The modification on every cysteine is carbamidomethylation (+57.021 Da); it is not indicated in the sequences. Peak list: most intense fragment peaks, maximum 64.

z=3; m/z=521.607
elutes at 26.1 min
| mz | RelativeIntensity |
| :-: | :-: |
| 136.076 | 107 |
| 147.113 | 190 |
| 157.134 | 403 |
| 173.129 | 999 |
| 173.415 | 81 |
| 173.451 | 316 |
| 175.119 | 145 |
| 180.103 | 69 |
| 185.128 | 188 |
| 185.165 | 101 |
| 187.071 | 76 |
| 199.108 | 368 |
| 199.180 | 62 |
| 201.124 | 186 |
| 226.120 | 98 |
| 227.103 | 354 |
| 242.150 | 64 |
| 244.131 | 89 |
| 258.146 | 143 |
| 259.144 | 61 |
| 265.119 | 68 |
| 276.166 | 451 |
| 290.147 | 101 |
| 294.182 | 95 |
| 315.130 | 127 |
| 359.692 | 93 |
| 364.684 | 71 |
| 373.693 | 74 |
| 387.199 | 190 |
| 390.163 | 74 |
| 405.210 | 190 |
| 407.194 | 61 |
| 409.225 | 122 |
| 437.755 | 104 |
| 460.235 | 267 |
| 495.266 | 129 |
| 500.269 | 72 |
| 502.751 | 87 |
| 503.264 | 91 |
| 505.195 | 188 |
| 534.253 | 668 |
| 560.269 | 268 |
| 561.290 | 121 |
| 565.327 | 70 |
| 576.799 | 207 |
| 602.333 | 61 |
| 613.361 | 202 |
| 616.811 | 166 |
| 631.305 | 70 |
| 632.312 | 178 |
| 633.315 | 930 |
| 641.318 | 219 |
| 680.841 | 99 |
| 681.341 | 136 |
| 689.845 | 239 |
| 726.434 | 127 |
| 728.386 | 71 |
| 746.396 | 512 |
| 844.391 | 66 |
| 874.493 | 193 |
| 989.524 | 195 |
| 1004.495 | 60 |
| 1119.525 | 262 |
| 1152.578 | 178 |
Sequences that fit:
* LAPEYDKLVEETR, probability 50%
* IAPEYDKLVEETR, probability 50%
Mass alone cannot separate the I and L versions.
Annotation (top candidate):
y1: 175.119
y2: 276.166
y3: 405.210
y4: 534.253
y5: 633.315
y6: 746.396
y7: 874.493
y7++: 437.755
y8: 989.524
y8++: 495.266
y9: 1152.578
y9++: 576.799
y10++: 641.318
y11++: 689.845
y11+++: 460.235
b2: 185.128
y2-NH3: 259.144
y3-H2O: 387.199
y6-H2O: 728.386
y10-H2O++: 632.312
y11-H2O++: 680.841
y11-NH3++: 681.341
a2: 157.134
internal-PE-CO: 199.108
internal-PE: 227.103
internal-DK: 244.131
internal-PEY: 390.163
internal-YDK: 407.194
internal-PEYD: 505.195
imm(Y): 136.076

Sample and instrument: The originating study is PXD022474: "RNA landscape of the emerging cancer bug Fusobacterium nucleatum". The sample analysed here came from Fusobacterium nucleatum subsp. nucleatum ATCC 23726. Proteins alkylated, acetone precipitated and trypsin digested; peptides desalted and analysed by nano LC-MS/MS on an Orbitrap Fusion with PicoView ion source. Enzymatic digestion was performed using trypsin. How were the spectra acquired? On Orbitrap Fusion, using HCD.